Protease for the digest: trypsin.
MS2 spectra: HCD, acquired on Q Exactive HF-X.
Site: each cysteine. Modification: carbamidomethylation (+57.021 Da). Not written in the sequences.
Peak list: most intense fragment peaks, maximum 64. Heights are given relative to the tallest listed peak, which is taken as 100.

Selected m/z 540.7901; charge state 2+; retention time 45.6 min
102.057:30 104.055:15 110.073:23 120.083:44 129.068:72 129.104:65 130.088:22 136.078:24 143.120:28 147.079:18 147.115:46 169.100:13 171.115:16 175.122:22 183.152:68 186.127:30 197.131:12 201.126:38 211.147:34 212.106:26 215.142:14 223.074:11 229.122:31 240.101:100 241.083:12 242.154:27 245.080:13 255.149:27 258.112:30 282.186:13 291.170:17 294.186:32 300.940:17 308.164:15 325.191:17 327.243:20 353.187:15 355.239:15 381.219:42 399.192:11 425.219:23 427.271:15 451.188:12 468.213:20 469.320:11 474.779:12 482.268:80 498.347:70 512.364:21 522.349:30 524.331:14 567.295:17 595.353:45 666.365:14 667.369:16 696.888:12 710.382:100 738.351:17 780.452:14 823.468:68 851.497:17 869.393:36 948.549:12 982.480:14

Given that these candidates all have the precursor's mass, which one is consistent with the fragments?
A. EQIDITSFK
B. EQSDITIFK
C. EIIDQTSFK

EQIDITSFK, option A. b and y ions matched to peaks: 8 for A, 4 for B and 4 for C.

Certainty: 99%
Ions assigned:
240.101 b2-H2O
710.382 y6
482.268 y4
823.468 y7
129.104 y1-H2O
147.115 y1
595.353 y5
120.083 Imm-F
381.219 y3
294.186 y2
258.112 b2
102.057 a1
130.088 y1-NH3
468.213 b4-H2O
353.187 b3-H2O
241.083 b2-NH3